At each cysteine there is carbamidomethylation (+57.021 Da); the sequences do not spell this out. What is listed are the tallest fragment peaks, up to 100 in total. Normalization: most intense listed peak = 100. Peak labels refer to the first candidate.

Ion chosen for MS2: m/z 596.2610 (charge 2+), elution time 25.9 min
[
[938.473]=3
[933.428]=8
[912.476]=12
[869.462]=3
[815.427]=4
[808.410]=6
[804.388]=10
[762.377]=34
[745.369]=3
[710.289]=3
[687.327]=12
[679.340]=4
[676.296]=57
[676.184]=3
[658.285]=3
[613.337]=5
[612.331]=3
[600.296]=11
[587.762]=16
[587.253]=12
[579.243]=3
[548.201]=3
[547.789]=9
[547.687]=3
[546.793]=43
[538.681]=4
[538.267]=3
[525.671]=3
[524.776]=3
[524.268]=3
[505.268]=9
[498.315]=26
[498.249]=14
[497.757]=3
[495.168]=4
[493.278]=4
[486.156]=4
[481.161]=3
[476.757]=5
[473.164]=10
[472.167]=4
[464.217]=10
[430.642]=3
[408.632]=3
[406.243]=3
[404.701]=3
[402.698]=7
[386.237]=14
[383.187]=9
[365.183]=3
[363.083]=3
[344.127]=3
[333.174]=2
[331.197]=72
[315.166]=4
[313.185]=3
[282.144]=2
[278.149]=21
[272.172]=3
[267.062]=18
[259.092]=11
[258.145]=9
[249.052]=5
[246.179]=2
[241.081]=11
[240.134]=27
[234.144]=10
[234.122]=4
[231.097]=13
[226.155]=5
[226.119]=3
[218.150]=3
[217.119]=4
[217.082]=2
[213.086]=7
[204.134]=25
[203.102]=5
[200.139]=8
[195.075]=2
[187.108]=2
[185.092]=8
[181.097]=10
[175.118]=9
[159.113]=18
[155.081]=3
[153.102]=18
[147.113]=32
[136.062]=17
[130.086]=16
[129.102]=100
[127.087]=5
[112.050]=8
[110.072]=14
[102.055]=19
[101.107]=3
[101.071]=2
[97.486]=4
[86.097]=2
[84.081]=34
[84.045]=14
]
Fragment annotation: 147.113 [y1], 204.134 [y2], 333.174 [y3], 464.217 [y4], 579.243 [y5], 676.296 [y6], 804.388 [y7], 402.698 [y7++], 933.428 [y8], 259.092 [b2], 129.102 [y1-H2O], 130.086 [y1-NH3], 187.108 [y2-NH3], 315.166 [y3-H2O], 658.285 [y6-H2O], 241.081 [b2-H2O], 102.055 [a1], 231.097 [a2], 587.253 [precursor-H2O++], 344.127 [PDM internal], 84.045 [E-H2O immonium], 84.081 [K-NH3 immonium], 101.107 [K immonium]
Sequence: EEEKPDMEGK
Match probability: 99%
Mods: none | Elemental formula: C48H78N12O21S | Calculated monoisotopic mass: 1190.5125 Da | Backbone bonds with an ion: 8 of 9

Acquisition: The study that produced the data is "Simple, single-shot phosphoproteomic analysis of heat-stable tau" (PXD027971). Organisms in this study: Macaca mulatta and Rattus norvegicus. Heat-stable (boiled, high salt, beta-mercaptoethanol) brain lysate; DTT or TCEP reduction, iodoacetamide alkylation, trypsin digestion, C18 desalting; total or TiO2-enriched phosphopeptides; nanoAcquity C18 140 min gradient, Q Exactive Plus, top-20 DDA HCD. Sample conditions: material: dorsolateral prefrontal cortex; time: 7 years of age; age group: young; extract: heat-stable fraction, TiO2 phosphopeptide enrichment. Proteins were digested with trypsin.